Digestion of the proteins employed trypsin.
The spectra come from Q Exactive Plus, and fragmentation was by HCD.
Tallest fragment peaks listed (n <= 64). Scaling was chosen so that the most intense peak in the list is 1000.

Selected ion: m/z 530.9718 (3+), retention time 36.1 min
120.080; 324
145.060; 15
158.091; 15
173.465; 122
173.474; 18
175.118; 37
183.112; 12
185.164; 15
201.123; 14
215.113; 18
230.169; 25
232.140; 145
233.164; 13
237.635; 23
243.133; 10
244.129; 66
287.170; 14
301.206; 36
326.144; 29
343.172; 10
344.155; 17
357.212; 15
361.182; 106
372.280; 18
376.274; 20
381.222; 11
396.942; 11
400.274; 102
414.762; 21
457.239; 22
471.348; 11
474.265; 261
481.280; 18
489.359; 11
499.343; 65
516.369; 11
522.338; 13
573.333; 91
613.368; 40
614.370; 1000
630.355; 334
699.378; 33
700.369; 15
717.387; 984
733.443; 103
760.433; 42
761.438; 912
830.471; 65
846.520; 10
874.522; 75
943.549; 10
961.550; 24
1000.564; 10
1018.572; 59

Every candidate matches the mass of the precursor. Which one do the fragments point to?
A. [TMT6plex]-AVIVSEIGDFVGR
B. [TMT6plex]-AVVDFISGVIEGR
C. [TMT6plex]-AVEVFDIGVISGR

B

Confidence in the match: 0.99
Identified fragments: 120.080 is immonium F, 145.060 is int. SG, 158.091 is y1-NH3, 175.118 is y1, 183.112 is int. IS-H2O, 201.123 is int. IS, 215.113 is y2-NH3, 230.169 is whole tag, 232.140 is y2, 237.635 is y4++, 243.133 is int. IE, 244.129 is int. SGV, 287.170 is y5++, 301.206 is b1, 343.172 is y3-H2O, 344.155 is y3-NH3, 357.212 is int. ISGV, 361.182 is y3, 372.280 is a2, 400.274 is b2, 457.239 is y4-NH3, 471.348 is a3, 474.265 is y4, 499.343 is b3, 573.333 is y5, 614.370 is b4, 630.355 is y6, 699.378 is y7-H2O, 717.387 is y7, 733.443 is a5, 761.438 is b5, 830.471 is y8, 846.520 is a6, 874.522 is b6, 943.549 is b7-H2O, 961.550 is b7, 1000.564 is b8-H2O, 1018.572 is b8